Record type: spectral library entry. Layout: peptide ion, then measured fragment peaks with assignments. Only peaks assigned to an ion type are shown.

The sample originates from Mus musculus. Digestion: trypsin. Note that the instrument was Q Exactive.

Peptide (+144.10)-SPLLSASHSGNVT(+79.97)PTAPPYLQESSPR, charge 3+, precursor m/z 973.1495
110.072 53 Imm-H
136.076 11 Imm-Y
145.109 32 tag ion
175.119 9 y1
183.149 14 internal PL-28
204.145 34 a1
211.144 14 internal PL
225.098 11 internal SH
232.140 65 b1
233.129 14 internal PY-28
255.145 14 y2-17
261.123 12 internal PY
272.172 16 y2
358.176 11 internal PPY
359.204 8 y3
414.284 12 a3
442.279 52 b3
446.236 29 y4
469.265 8 b8^2+
471.260 8 internal PPYL
512.781 11 b9^2+
527.368 7 a4
532.286 7 b10-18^2+
538.772 15 y9^2+
541.292 9 b10^2+
555.363 30 b4
575.276 11 y5
587.298 68 y10^2+
598.313 33 b11^2+
624.384 13 b5-18
642.395 10 b5
647.847 7 b12^2+
689.366 38 b13-98^2+
695.422 16 b6-18
703.337 23 y6
713.431 10 b6
782.453 17 b7-18
800.464 18 b7
816.422 22 y7
979.484 15 y8
1076.537 44 y9
1155.573 7 y10-18
1156.568 10 y10-17
1173.590 100 y10
1195.620 8 b11
1244.628 20 y11
1345.673 8 y12
1442.728 35 y13
1525.765 8 y14-98
1526.765 8 y14-98 M+1
Probability correct: 99%

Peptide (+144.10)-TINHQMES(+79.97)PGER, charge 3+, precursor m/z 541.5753
101.071 32 Imm-Q
102.055 7 Imm-E
110.072 100 Imm-H
112.087 9 Imm-R-17
155.081 3 internal PG
157.109 3 y1-18
158.092 11 y1-17
175.119 43 y1
218.161 3 a1
246.156 13 b1
252.109 3 internal NH
266.125 3 internal HQ
297.162 4 b4-17^2+
305.675 21 b4^2+
359.242 11 b2
361.188 10 y3
369.704 29 b5^2+
441.209 10 y4-17
445.289 11 a3
458.236 53 y4
473.284 52 b3
527.259 14 y5-98
582.348 10 a4
593.318 4 b4-17
610.344 14 b4
656.300 25 y6-98
787.340 23 y7-98
915.397 4 y8-98
Probability correct: 99%